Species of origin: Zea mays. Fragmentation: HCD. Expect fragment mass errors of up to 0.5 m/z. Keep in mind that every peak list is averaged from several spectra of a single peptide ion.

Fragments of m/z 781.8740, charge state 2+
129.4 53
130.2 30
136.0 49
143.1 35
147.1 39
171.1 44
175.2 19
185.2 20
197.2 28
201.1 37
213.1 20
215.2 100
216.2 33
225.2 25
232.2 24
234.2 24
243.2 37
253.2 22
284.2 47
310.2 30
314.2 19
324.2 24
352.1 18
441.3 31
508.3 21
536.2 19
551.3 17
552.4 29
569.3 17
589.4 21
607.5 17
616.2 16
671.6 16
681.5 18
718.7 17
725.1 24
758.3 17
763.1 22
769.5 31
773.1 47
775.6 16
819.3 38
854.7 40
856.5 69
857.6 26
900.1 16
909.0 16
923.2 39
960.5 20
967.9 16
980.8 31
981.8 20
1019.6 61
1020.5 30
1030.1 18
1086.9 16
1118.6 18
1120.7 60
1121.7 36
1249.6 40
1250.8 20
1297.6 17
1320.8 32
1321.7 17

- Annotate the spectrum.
  147.1 y1; 310.2 y2; 441.3 y3; 569.3 y4; 769.5 y6; 856.5 y7; 1019.6 y8; 1120.7 y9; 1249.6 y10; 1320.8 y11; 243.2 b2; 314.2 b3; 551.3 y4-H2O; 552.4 y4-NH3; 225.2 b2-H2O; 215.2 a2; 773.1 prec-H2O++; 136.0 imm(Y); 857.6 y7 isotope; 1020.5 y8 isotope; 1121.7 y9 isotope; 1250.8 y10 isotope; 1321.7 y11 isotope

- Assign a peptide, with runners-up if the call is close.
  ELAETYSSLQMYK
Chance of being right: 99%

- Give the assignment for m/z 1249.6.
  The signal at m/z 1249.6 is annotated y10: the last 10 residues (ETYSSLQMYK), charge 1+.

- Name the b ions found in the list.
  b2 and b3.